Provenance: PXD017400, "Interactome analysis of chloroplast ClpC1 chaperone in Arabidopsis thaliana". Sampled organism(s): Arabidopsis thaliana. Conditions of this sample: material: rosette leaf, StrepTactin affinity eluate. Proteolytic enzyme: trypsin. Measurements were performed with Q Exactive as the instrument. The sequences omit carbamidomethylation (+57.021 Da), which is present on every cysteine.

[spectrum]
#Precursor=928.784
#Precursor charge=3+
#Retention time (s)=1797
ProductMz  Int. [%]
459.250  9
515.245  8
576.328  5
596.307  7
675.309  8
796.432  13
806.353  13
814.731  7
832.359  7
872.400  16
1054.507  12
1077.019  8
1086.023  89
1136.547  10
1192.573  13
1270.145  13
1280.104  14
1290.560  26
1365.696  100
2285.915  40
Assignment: EVTANVGGGSSSNKMPTLEEYGTNLTK 0.90
Calculated monoisotopic mass: 2783.3284 Da; Cleavages seen: 8 of 26; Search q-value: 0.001; Protein: Chaperone protein ClpC1, chloroplastic (CLPC1, Q9FI56); Residues: 240-266; Organism: Arabidopsis thaliana; Precursor neutral mass: 2783.330 Da; Peptide ends: one end was not made by the enzyme; Residues whose order the peaks leave open: E1-A4, G7-S10, S11-M15, P16-L18, Y21-G22, T23-K27
Peak annotations:
- y5, 576.328
- y7, 796.432
- y9, 1054.507
- y12, 1365.696
- y21++, 1086.023
- y23++, 1192.573
- b5, 515.245
- b10, 872.400
- y21-H2O++, 1077.019
- b6-H2O, 596.307